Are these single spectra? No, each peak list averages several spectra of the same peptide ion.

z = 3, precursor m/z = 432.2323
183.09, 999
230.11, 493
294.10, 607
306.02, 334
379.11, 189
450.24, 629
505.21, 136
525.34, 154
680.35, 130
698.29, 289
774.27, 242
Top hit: KVPAHEEPIM[+15.9949]K, probability 60%
Peak identities:
  294.10 y2
  379.11 b4-NH3
  450.24 y7²⁺
  525.34 y9-H2O²⁺

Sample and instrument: This sample is of Zea mays origin. Fragmentation mode: HCD. Fragment tolerance: 0.5 m/z.